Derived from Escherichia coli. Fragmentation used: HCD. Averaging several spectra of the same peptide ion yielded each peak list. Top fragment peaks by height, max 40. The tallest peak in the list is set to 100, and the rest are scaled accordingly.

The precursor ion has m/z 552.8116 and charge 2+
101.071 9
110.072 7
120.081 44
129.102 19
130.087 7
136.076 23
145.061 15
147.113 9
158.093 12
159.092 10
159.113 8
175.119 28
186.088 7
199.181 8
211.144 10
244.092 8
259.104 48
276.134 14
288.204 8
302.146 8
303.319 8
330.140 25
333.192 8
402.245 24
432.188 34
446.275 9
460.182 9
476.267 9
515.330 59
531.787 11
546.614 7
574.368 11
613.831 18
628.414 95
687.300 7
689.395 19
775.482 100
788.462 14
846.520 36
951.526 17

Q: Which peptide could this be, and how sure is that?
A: SGNAFLLNIR
Match confidence: 0.99

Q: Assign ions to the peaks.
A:
120.081	immonium F
145.061	b2
158.093	y1-NH3
175.119	y1
186.088	NA internal
259.104	b3
288.204	y2
302.146	a4
330.140	b4
402.245	y3
460.182	b5-NH3
515.330	y4
628.414	y5
775.482	y6
846.520	y7

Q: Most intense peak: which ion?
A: Peak at m/z 775.482, assigned y6: the last 6 residues (FLLNIR), charge 1+.

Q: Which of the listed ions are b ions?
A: b2, b3 and b4.

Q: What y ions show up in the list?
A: y1, y2, y3, y4, y5, y6 and y7.

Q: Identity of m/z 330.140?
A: m/z 330.140, ion b4, the first 4 residues (SGNA), charge 1+.